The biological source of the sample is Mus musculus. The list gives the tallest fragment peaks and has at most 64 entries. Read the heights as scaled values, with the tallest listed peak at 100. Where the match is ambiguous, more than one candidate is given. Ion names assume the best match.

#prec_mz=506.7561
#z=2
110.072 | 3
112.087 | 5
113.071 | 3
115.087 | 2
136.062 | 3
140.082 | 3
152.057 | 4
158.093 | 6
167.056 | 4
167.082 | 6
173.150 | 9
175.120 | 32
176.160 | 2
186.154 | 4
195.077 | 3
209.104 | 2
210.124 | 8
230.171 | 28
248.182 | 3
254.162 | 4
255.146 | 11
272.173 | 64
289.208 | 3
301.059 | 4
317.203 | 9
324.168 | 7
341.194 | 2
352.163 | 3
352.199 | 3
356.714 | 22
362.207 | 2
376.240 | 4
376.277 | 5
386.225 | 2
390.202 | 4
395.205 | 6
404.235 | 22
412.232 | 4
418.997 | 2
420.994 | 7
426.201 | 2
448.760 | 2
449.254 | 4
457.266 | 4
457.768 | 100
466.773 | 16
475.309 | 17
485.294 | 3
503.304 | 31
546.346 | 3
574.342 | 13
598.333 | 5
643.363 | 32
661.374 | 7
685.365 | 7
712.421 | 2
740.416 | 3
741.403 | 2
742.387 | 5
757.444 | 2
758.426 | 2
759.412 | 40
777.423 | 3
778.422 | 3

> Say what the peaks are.
* 175.12 = y1
* 272.17 = y2
* 317.20 = b1
* 404.24 = b2
* 503.30 = b3
* 574.34 = b4
* 158.09 = y1-NH3
* 254.16 = y2-H2O
* 255.15 = y2-NH3
* 341.19 = y3-H3PO4
* 412.23 = y4-H3PO4
* 598.33 = y6-H3PO4
* 386.23 = b2-H2O
* 485.29 = b3-H2O
* 643.36 = b5-H3PO4
* 740.42 = b6-H3PO4
* 289.21 = a1
* 376.24 = a2
* 475.31 = a3
* 546.35 = a4
* 457.77 = prec-H3PO4++
* 112.09 = R-NH3 immonium
* 230.17 = intact tag

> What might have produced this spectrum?
(+229.16)-SSVAS(+79.97)PR
Est. probability: 0.99

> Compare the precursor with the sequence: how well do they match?
The calculated m/z is 506.7549, so the error is +2.3 ppm.

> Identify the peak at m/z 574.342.
The identity of the m/z 574.342 peak is b4: the first 4 residues (SSVA), charge 1+.

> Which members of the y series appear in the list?
y1 and y2.